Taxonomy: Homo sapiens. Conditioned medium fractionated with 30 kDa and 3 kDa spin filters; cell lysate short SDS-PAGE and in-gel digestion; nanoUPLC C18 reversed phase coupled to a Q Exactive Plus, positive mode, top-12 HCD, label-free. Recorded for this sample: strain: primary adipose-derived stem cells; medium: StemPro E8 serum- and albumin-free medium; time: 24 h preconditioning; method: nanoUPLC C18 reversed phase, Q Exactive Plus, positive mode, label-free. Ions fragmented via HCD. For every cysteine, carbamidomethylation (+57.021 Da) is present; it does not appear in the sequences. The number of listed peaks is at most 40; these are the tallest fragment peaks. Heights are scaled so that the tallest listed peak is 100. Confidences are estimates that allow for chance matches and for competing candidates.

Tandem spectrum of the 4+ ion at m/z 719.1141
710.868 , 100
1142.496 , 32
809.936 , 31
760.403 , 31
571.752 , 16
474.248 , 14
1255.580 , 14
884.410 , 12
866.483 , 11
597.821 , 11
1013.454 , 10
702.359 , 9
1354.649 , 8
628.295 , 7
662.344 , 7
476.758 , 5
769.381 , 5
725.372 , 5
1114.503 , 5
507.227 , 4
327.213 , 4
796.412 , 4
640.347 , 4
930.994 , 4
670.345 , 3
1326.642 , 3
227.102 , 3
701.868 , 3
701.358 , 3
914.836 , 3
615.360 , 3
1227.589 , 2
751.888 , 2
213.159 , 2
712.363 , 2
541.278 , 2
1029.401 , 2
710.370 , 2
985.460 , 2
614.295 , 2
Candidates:
1. LGRPSEEDEELVVPELERAPGHGTTR, 99%
Elemental formula: C121H197N37O44 | Calculated monoisotopic mass: 2872.4315 Da | Cleavages seen: 15 of 25 | Residues whose order the peaks leave open: L1-R3, P4-E6, P20-R26
Peak labels: LV internal 213.159 | PE internal 227.102 | b3 327.213 | y13(3+) 474.248 | y9(2+) 476.758 | b9(2+) 507.227 | y10(2+) 541.278 | b10(2+) 571.752 | y11(2+) 597.821 | b11(2+) 628.295 | b6 640.347 | y12(2+) 662.344 | y13-H2O(2+) 701.868 | y19(3+) 702.359 | y13(2+) 710.868 | y7 725.372 | y14-NH3(2+) 751.888 | y14(2+) 760.403 | b7 769.381 | y8 796.412 | y15(2+) 809.936 | y16(2+) 866.483 | b8 884.410 | y17(2+) 930.994 | a9 985.460 | b9 1013.454 | a10 1114.503 | b10 1142.496 | a11 1227.589 | b11 1255.580 | b12 1354.649